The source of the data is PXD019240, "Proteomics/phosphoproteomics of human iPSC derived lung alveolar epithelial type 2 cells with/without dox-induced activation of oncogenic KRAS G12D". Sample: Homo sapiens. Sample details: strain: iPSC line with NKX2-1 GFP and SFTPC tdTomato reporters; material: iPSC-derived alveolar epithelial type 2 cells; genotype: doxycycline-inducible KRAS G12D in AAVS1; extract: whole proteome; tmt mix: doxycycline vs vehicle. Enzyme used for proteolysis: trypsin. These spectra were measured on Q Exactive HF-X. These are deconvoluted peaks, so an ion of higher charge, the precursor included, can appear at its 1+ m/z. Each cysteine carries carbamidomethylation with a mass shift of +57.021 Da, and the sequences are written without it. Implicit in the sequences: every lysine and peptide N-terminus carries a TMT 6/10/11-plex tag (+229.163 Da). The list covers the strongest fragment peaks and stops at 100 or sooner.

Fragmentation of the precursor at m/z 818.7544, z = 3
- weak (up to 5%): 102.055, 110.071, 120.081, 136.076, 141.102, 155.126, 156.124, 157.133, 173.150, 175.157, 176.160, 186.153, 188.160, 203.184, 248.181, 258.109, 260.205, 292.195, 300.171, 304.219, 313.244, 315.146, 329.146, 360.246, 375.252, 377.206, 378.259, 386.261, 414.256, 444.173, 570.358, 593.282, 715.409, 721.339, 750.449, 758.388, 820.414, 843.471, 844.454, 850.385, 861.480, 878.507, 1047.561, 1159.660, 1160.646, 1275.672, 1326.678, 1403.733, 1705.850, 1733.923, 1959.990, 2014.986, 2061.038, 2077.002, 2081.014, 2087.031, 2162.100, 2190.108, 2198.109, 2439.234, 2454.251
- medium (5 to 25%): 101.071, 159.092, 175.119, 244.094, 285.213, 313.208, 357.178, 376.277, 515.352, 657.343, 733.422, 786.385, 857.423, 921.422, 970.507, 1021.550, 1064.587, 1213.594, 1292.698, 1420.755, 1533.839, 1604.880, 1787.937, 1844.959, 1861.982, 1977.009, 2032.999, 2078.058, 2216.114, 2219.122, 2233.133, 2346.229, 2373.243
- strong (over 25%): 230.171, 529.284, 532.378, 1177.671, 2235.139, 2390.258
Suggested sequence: M[Oxidation]TDQEAIQDLWQW[Dioxidation]RK
Confidence: 90%
Molecular formula: C102[13C]8H170N26[15N]2O33S
Calculated mass: 2453.2415 Da
Explained intensity: 57%
Cleavages seen: 14 of 14
Assigned peaks: 230.171 = cleaved tag; 1177.671 = y6; 532.378 = y2; 529.284 = b3-64; 857.423 = b6-64; 376.277 = y1; 786.385 = b5-64; 1977.009 = y13; 1213.594 = b9-64; 1604.880 = y10; 159.092 = immonium W; 1861.982 = y12; 1420.755 = y8; 970.507 = b7-64; 1064.587 = y5; 515.352 = y2-17; 1292.698 = y7; 1844.959 = y12-17; 657.343 = b4-64; 921.422 = b6; 101.071 = immonium Q; 733.422 = y3-17; 1533.839 = y9; 357.178 = int IQD; 2078.058 = y14; 861.480 = y4-17; 850.385 = b5; 2454.251 = prec; 1047.561 = y5-17; 1326.678 = b10-64; 593.282 = b3; 1733.923 = y11; 102.055 = immonium E; 878.507 = y4; 1403.733 = y8-17; 377.206 = b1; 414.256 = b2-64; 750.449 = y3; 2014.986 = b14-64; 2061.038 = y14-17; 1959.990 = y13-17; 329.146 = int QEA; 1275.672 = y7-17; 721.339 = b4; 444.173 = int DQEA; 1160.646 = y6-17